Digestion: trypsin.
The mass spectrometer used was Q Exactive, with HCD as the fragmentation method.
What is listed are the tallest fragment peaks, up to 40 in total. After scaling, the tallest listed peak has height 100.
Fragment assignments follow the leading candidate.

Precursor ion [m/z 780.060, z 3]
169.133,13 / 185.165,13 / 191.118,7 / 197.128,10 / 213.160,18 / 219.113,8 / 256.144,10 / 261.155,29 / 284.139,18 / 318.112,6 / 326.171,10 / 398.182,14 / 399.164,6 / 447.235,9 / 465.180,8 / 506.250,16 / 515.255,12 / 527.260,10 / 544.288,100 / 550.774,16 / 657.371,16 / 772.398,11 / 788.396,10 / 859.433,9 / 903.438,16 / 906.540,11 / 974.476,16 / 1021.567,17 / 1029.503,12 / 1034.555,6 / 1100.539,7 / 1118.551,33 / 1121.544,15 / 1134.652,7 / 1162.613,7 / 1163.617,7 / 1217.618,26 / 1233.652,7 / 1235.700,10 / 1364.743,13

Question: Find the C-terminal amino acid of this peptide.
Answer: Lysine [K].

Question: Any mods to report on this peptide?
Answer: Modified: yes (carbamidomethylation on C6).

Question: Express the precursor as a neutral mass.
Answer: Multiplying (m/z − 1.00728) by 3 gives a neutral mass of 2337.158 Da.

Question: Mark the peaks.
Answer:
y2 +NK	261.16
y3 +W	447.24
y4 +P	544.29
y5 +I	657.37
y6 +D	772.40
y7 +M	903.44
y8 +A	974.48
y9 +F	1121.54
b7	788.40
b8 +A	859.43
b11 +TSA	1118.55
b12 +V	1217.62
y4-NH3	527.26
b10-H2O	1029.50
b10-H2O++	515.26
b11-H2O	1100.54
b11-H2O++	550.77
int FA-CO	191.12
int FA	219.11
int PW-CO	256.14
int PW	284.14
int AMD	318.11
int DIP	326.17
int PWN	398.18
int FAMD	465.18

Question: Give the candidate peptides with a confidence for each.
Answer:
1) KGLTLC[+57.0215]DATSAVFAMDIPWNK 0.99

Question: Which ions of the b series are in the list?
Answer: b7, b8, b11 and b12.